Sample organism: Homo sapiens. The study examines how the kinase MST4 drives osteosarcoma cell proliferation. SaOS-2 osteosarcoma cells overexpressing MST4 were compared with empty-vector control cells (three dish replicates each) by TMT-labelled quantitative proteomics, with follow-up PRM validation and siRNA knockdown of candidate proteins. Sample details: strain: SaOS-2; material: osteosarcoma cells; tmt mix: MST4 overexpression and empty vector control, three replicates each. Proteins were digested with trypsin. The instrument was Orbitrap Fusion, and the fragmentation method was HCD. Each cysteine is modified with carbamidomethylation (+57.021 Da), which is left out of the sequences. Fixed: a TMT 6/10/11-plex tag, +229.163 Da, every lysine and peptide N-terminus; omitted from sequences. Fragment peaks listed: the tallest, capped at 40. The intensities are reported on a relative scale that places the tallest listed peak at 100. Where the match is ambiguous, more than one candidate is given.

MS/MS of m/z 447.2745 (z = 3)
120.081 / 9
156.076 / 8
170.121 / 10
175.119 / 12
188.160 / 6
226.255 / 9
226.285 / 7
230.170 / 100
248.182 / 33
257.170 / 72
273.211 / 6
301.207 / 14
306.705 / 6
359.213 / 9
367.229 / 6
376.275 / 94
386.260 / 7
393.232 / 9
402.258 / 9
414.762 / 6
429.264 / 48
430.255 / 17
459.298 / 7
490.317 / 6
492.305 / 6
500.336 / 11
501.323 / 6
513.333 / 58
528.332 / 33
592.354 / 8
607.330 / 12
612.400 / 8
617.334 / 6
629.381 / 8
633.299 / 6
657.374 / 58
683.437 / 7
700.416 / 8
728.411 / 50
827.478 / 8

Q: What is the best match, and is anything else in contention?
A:
1. AQVEAVHK [99%]

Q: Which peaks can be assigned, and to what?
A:
whole tag 230.17
y2^2+ 257.17
a1 273.21
b1 301.21
y3^2+ 306.71
y1 376.28
b2 429.26
a3 500.34
y2 513.33
b3 528.33
y3 612.40
a4 629.38
b4 657.37
y4 683.44
a5 700.42
b5 728.41
b6 827.48

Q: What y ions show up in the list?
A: y1, y2, y3 and y4.

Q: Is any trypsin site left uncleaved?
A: Count: 0.

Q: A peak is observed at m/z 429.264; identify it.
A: m/z: 429.264 | Ion: b2 | Description: the first 2 residues (AQ), charge 1+